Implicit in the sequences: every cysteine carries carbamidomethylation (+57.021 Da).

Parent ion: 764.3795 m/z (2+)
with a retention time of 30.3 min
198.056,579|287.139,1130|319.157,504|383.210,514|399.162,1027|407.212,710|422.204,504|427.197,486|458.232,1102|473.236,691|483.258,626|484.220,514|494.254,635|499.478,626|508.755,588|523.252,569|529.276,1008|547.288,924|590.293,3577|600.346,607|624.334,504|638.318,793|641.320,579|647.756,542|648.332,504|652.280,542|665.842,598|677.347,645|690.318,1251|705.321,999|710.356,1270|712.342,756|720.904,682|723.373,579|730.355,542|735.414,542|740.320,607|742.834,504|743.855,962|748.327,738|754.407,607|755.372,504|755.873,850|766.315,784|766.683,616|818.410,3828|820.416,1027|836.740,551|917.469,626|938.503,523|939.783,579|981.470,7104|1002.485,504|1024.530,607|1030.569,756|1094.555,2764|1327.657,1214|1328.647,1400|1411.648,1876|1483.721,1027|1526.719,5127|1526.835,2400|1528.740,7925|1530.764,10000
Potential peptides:
#1 AQSFIYIDPAQM(ox)K (99%)
Elemental formula: C69H106N16O21S
Share of listed intensity explained: 33%
Cleavages seen: 8 of 12
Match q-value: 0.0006
Order not fixed by the main ion series: A1-Q2, P9-A10, Q11-K13
Identified fragments: 422.204: y3, 590.293: y5, 705.321: y6, 818.410: y7, 981.470: y8, 1094.555: y9, 1328.647: y11, 287.139: b3, 547.288: b5, 710.356: b6, 641.320: y6-64, 754.407: y7-64, 917.469: y8-64, 529.276: b5-18, 755.372: precursor-18^2+, 755.873: precursor-17^2+

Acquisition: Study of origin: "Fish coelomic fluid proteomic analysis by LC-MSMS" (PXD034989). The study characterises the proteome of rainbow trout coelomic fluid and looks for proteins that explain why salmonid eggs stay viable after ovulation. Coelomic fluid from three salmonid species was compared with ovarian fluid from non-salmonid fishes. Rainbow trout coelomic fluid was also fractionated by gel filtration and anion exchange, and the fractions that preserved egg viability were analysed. Conditions of this sample: organism: Oncorhynchus mykiss. Digestion of the proteins employed trypsin. For these measurements the instrument was timsTOF Pro.